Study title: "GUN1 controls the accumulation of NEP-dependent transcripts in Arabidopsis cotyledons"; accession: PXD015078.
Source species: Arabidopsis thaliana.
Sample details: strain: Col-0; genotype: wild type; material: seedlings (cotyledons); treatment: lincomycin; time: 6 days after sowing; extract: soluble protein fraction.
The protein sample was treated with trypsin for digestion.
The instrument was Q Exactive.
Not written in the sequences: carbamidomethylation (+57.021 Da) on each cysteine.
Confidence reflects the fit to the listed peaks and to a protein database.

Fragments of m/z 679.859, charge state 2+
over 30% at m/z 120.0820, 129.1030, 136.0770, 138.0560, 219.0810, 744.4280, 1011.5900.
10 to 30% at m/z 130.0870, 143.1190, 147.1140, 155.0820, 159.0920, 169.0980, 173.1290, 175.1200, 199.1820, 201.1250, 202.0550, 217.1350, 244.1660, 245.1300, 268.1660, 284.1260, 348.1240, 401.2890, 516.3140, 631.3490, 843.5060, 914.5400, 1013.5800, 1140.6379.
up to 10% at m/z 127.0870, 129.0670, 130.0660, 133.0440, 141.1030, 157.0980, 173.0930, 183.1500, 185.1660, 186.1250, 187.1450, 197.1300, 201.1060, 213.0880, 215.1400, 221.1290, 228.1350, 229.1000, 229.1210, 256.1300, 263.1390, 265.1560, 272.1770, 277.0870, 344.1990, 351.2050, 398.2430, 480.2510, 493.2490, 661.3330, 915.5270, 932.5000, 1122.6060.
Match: AM[+15.9949]EPAVLDDIIR
Certainty: 99%
Mods: oxidation on M2 | Theoretical neutral mass: 1357.6912 Da | Intensity explained: 37% | Bond coverage: 9 of 11 | Protein's organism: Arabidopsis thaliana | Measured neutral mass: 1357.703 Da | Residues the ladder does not order: A1-M2
Peak labels: b2-CH4SO = 155.0820, y1 = 175.1200, b2 = 219.0810, int PAV = 268.1660, b3-CH4SO = 284.1260, b3 = 348.1240, y3 = 401.2890, y4 = 516.3140, y5 = 631.3490, y6 = 744.4280, y7 = 843.5060, y8 = 914.5400, y9 = 1011.5900, y10 = 1140.6379